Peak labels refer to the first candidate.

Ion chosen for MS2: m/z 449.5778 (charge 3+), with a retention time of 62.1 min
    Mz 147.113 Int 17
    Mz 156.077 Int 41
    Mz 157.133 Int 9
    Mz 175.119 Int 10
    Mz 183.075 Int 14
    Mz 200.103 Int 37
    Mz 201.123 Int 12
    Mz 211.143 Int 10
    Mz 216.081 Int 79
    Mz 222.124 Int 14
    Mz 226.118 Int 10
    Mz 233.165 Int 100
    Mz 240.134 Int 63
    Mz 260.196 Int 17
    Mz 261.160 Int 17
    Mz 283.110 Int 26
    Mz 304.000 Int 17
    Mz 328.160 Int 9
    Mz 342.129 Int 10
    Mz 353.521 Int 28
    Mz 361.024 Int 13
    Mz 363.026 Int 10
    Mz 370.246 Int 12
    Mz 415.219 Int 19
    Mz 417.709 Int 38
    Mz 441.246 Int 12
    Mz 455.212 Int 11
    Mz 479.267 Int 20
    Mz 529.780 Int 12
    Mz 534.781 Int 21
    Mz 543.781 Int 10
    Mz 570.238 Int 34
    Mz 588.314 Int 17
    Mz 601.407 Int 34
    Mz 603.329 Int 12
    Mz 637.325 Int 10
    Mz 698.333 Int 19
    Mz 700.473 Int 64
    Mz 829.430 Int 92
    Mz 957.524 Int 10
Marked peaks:
y2 +KL: 260.20
y5 +DLD: 603.33
y7 +PE: 829.43
y7++: 415.22
y8 +K: 957.52
y8++: 479.27
y9++ +E: 543.78
b2 +FI: 261.16
y9-H2O++: 534.78
a2: 233.17
int PED: 342.13
int PEDL: 455.21
int PEDLD: 570.24
int PEDLDK: 698.33
Sequences that fit:
1. FIEKPEDLDKL - 99%
Calculated monoisotopic mass: 1345.7129 Da
Bonds covered: 5 of 10
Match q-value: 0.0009
From protein: Glutathione S-transferase A1 (GSTA1, Q28035)
Precursor neutral mass: 1345.712 Da
Peptide ends: one end was not made by the enzyme

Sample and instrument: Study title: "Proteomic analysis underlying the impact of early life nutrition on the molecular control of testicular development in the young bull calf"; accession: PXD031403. Taxon: Bos taurus. Sample conditions: material: testes parenchyma. The enzyme used for digestion was trypsin. MS instrument: Q Exactive | fragmentation: HCD.